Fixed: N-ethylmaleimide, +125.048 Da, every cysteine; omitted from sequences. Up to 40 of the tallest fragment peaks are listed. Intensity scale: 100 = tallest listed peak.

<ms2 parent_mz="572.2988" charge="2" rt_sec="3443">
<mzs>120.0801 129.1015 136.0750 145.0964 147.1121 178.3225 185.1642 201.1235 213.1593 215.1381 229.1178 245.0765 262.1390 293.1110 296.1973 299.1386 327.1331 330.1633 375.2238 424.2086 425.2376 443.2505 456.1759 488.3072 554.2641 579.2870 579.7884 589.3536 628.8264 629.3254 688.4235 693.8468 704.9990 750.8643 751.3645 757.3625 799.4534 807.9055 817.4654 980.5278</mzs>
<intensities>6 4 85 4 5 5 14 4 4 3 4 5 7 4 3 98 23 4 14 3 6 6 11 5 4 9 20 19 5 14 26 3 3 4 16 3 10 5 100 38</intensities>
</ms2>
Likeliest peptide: YYEVTILDK
Estimated probability: 0.99
Calculated monoisotopic mass: 1142.5859 Da
Intensity explained: 80%
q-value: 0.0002
Precursor neutral mass: 1142.583 Da
Residues whose order the peaks leave open: none
Fragment ions: 147.11: y1; 262.14: y2; 375.22: y3; 488.31: y4; 589.35: y5; 688.42: y6; 817.47: y7; 980.53: y8; 327.13: b2; 456.18: b3; 129.10: y1-18; 799.45: y7-18; 751.36: b6-18; 299.14: a2; 201.12: int VT; 215.14: int TI; 229.12: int EV; 293.11: int YE; 330.16: int EVT; 443.25: int EVTI; 136.08: Imm-Y

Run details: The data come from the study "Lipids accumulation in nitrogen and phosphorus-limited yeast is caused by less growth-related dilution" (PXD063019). The study covers Yarrowia lipolytica and Rhodotorula toruloides. Recorded for this sample: strain: IFO0880; material: cells; method: label-free data-dependent acquisition, Orbitrap Fusion Lumos. Proteins were proteolysed with trypsin. Fragmentation type: HCD.